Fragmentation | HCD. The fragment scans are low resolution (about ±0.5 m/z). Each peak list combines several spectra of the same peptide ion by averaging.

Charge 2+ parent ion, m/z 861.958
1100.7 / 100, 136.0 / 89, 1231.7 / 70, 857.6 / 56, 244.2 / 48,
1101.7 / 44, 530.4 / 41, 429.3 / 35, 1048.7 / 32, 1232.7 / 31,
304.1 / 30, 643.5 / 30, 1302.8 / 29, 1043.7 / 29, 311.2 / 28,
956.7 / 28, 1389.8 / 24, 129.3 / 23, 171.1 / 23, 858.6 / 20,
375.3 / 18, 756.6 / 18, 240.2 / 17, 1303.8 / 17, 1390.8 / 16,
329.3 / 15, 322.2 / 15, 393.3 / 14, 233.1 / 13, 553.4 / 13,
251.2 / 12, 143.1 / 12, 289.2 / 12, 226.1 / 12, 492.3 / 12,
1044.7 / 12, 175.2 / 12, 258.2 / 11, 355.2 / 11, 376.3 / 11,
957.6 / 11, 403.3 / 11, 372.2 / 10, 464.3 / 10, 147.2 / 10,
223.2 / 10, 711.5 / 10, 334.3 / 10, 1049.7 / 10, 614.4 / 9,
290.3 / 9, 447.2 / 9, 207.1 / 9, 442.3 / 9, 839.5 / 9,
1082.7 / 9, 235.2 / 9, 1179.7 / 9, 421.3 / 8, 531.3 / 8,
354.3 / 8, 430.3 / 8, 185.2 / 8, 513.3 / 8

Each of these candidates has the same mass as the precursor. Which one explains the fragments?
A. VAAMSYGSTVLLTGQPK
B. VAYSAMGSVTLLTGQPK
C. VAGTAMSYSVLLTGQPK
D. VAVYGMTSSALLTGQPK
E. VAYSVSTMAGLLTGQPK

Which one? B, VAYSAMGSVTLLTGQPK.

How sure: 0.99
Assignments: 136.0: imm(Y) | 147.2: y_1 | 171.1: b_2 | 226.1: y_2-H2O | 244.2: y_2 | 334.3: b_3 | 354.3: y_3-H2O | 355.2: y_3-NH3 | 372.2: y_3 | 393.3: a_4 | 403.3: b_4-H2O | 421.3: b_4 | 429.3: y_4 | 430.3: y_4 M+1 | 464.3: a_5 | 492.3: b_5 | 513.3: y_5-NH3 | 530.4: y_5 | 531.3: y_5 M+1 | 643.5: y_6 | 756.6: y_7 | 839.5: y_8-H2O | 857.6: y_8 | 858.6: y_8 M+1 | 956.7: y_9 | 957.6: y_9 M+1 | 1043.7: y_10 | 1044.7: y_10 M+1 | 1082.7: y_11-H2O | 1100.7: y_11 | 1101.7: y_11 M+1 | 1231.7: y_12 | 1232.7: y_12 M+1 | 1302.8: y_13 | 1303.8: y_13 M+1 | 1389.8: y_14 | 1390.8: y_14 M+1